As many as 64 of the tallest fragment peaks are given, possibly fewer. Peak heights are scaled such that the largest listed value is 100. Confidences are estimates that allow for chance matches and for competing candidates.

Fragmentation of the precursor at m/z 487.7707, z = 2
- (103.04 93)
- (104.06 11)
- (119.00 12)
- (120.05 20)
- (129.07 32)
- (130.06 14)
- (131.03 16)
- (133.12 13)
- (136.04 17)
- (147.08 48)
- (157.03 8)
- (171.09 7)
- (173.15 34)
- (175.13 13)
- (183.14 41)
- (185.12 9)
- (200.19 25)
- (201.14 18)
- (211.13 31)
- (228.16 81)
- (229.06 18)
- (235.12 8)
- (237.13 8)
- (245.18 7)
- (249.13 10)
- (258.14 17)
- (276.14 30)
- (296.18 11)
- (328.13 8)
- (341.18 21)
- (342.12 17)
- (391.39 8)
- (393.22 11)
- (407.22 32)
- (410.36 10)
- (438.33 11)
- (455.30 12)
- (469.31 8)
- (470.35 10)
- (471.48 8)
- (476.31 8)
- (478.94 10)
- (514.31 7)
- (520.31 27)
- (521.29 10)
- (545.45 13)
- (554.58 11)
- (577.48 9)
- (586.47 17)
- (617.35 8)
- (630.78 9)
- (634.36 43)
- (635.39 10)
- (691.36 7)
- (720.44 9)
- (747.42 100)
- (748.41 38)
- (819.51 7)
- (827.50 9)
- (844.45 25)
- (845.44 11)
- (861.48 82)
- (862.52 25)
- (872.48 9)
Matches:
* LNLNLMEK	0.99
Elemental formula: C42H75N11O13S
Theoretical neutral mass: 973.5267 Da
Share of listed intensity explained: 56%
Bond coverage: 7 of 7
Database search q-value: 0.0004
Protein: MotA/TolQ/ExbB proton channel (Ccel_0264, B8I571)
Neutral mass: 973.527 Da
Order not shown by the fragments: none
Assigned peaks: 147.08 is y1 +K; 276.14 is y2 +E; 407.22 is y3 +M; 520.31 is y4 +L; 634.36 is y5 +N; 747.42 is y6 +L; 861.48 is y7 +N; 228.16 is b2 +LN; 341.18 is b3 +L; 455.30 is b4 +N; 129.07 is y1-H2O; 258.14 is y2-H2O; 617.35 is y5-NH3; 844.45 is y7-NH3; 211.13 is b2-NH3; 438.33 is b4-NH3; 200.19 is a2; 478.94 is precursor-H2O++; 104.06 is M immonium; 521.29 is y4 isotope; 635.39 is y5 isotope; 748.41 is y6 isotope; 845.44 is y7-NH3 isotope; 862.52 is y7 isotope

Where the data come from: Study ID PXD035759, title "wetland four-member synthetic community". The sample: organism: Ruminiclostridium cellulolyticum + Desulfovibrio vulgaris + Methanospirillum hungatei + Methanosaeta concilii; strain: H10 + Hildenborough + JF-1 + GP6; material: cells (quad-culture cell pellet); medium: modified VM medium with 10 g/L cellulose. Digestion enzyme: trypsin. Instrument = LTQ Orbitrap Elite; fragmentation = HCD. The fragment scans are low resolution (about ±0.5 m/z).